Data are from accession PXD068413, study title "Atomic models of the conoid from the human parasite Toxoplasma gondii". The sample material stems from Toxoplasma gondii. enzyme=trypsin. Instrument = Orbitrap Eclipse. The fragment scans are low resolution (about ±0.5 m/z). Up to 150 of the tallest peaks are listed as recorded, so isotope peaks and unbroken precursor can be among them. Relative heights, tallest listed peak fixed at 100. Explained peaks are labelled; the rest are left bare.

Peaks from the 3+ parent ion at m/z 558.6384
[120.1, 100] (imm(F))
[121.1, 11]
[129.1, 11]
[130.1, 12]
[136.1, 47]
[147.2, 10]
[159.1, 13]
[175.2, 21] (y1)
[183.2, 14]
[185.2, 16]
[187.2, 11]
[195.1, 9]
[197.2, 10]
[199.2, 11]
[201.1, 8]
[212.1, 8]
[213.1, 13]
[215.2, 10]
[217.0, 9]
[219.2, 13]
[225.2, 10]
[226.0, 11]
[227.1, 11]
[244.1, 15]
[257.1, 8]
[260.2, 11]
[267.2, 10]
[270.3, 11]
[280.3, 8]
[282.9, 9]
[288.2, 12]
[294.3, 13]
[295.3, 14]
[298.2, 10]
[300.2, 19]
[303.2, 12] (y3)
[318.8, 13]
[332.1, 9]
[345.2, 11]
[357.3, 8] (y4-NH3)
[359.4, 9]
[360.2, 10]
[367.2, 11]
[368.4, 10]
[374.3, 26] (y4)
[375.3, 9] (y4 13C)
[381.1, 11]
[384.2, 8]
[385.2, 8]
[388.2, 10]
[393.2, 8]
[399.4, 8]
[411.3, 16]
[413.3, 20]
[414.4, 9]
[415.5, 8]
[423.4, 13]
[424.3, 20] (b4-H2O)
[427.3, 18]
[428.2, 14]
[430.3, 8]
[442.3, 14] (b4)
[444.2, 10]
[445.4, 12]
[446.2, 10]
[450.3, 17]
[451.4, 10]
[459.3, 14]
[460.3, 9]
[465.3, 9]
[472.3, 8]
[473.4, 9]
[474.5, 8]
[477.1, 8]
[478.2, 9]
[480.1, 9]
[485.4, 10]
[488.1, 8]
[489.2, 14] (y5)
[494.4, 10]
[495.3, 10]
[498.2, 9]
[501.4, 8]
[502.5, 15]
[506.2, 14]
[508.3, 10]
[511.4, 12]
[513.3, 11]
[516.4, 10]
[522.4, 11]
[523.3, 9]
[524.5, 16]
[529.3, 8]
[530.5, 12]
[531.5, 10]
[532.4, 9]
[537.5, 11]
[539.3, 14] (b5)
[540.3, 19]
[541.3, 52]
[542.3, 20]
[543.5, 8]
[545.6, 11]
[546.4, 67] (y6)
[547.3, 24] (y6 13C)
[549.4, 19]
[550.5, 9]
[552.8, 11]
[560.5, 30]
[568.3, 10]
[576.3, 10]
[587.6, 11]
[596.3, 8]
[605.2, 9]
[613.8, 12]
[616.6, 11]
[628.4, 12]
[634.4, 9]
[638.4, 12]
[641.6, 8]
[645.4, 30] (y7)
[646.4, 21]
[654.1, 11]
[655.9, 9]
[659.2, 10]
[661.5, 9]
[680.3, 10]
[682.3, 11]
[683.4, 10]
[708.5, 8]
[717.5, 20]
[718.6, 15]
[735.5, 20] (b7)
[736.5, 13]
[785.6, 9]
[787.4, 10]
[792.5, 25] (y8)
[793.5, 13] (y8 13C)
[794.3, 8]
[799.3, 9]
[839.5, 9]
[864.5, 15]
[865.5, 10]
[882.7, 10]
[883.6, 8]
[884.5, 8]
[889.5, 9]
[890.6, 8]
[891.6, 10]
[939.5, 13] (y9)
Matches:
1. QLSLPPVFFVGDAAGR [99%]
Modifications: none
Molecular formula: C78H120N20O21
Calculated monoisotopic mass: 1672.8937 Da
Mass error: -0.2 ppm
Intensity explained: 22%
Bond coverage: 10 of 15
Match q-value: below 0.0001
Protein: Polynucleotide kinase 3 phosphatase (TGME49_208320, S8FC50)